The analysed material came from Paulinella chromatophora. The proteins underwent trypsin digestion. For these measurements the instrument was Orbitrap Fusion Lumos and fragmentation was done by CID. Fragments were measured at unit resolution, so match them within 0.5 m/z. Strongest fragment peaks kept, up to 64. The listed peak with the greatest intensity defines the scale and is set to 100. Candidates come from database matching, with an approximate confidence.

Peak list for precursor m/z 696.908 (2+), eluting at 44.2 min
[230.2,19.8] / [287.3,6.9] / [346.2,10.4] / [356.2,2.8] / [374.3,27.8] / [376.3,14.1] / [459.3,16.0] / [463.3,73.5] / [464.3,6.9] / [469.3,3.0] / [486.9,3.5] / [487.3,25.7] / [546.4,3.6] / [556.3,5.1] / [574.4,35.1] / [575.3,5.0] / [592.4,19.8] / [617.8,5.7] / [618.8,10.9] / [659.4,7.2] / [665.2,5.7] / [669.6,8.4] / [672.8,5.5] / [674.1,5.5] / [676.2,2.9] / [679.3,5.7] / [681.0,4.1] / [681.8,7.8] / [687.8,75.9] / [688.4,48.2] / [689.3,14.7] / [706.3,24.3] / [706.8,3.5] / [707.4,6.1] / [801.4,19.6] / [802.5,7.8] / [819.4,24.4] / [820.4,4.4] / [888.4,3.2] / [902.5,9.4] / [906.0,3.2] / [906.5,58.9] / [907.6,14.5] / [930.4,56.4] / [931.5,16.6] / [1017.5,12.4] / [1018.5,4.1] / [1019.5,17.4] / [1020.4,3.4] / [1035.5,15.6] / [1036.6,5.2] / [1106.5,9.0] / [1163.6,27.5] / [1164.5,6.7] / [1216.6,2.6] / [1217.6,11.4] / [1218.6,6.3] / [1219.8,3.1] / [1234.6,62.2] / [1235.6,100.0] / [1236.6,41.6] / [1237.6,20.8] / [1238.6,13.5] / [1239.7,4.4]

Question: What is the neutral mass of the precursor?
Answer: 1391.801 Da, from (m/z − 1.00728) × 2.

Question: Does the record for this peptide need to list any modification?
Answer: Yes, this peptide carries a TMT 6/10/11-plex tag on the N-terminus and a TMT 6/10/11-plex tag on K9.

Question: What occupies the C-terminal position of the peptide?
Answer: The residue is lysine (K).

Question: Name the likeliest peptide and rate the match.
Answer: (tmt)-GSISLNESK(tmt)
How sure: very strong

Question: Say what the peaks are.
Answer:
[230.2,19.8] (?) / [287.3,6.9] (b1) / [346.2,10.4] (a2) / [356.2,2.8] (b2-18) / [374.3,27.8] (b2) / [376.3,14.1] (y1) / [459.3,16.0] (a3) / [463.3,73.5] (y2) / [464.3,6.9] (y2 isotope) / [469.3,3.0] (b3-18) / [486.9,3.5] (?) / [487.3,25.7] (b3) / [546.4,3.6] (a4) / [556.3,5.1] (b4-18) / [574.4,35.1] (b4) / [575.3,5.0] (?) / [592.4,19.8] (y3) / [617.8,5.7] (?) / [618.8,10.9] (?) / [659.4,7.2] (a5) / [665.2,5.7] (?) / [669.6,8.4] (?) / [672.8,5.5] (?) / [674.1,5.5] (?) / [676.2,2.9] (?) / [679.3,5.7] (?) / [681.0,4.1] (?) / [681.8,7.8] (?) / [687.8,75.9] (prec-18^2+) / [688.4,48.2] (?) / [689.3,14.7] (?) / [706.3,24.3] (y4) / [706.8,3.5] (?) / [707.4,6.1] (?) / [801.4,19.6] (b6) / [802.5,7.8] (?) / [819.4,24.4] (y5) / [820.4,4.4] (y5 isotope) / [888.4,3.2] (?) / [902.5,9.4] (?) / [906.0,3.2] (?) / [906.5,58.9] (y6) / [907.6,14.5] (y6 isotope) / [930.4,56.4] (b7) / [931.5,16.6] (b7 isotope) / [1017.5,12.4] (b8) / [1018.5,4.1] (b8 isotope) / [1019.5,17.4] (y7) / [1020.4,3.4] (y7 isotope) / [1035.5,15.6] (?) / [1036.6,5.2] (?) / [1106.5,9.0] (y8) / [1163.6,27.5] (?) / [1164.5,6.7] (?) / [1216.6,2.6] (?) / [1217.6,11.4] (?) / [1218.6,6.3] (?) / [1219.8,3.1] (?) / [1234.6,62.2] (?) / [1235.6,100.0] (?) / [1236.6,41.6] (?) / [1237.6,20.8] (?) / [1238.6,13.5] (?) / [1239.7,4.4] (?)

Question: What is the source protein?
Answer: Photosystem II manganese-stabilizing protein (psbO, A1XYU1), residues 61 to 69.